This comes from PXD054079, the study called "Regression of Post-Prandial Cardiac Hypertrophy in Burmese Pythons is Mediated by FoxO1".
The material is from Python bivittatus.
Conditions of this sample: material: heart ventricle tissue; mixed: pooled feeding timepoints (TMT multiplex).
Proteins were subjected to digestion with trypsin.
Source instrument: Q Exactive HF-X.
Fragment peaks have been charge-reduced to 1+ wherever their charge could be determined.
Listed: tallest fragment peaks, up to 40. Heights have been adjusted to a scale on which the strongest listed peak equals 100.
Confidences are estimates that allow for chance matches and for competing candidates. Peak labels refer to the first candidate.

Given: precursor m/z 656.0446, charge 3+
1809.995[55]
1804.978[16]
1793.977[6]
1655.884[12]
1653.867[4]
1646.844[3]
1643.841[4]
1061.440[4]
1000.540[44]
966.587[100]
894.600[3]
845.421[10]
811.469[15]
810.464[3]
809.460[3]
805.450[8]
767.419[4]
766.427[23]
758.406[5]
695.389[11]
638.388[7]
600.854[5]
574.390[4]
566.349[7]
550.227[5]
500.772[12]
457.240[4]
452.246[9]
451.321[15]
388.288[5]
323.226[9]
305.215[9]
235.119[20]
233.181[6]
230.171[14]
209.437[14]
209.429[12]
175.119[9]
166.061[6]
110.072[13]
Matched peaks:
* 451.321 = y1
* 566.349 = y2
* 695.389 = y3
* 766.427 = y4
* 452.246 = y5^2+
* 1000.540 = y6
* 500.772 = y6^2+
* 966.587 = b3
* 600.854 = b5^2+
* 758.406 = b8^2+
* 235.119 = internal-PH
* 550.227 = internal-PHAED
* 110.072 = H immonium
* 305.215 = whole tag
Proposed sequence: (+304.21)-NK(+304.21)DPHAEDK(+304.21)
Probability: 99%
PTMs: a TMTpro tag on the N-terminus, a TMTpro tag on K2 and a TMTpro tag on K9
Molecular formula: C67[13C]21H143N17[15N]6O26
Intensity explained: 54%
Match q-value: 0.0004
Neutral mass: 1965.112 Da
Order not fixed by the main ion series: N1-D3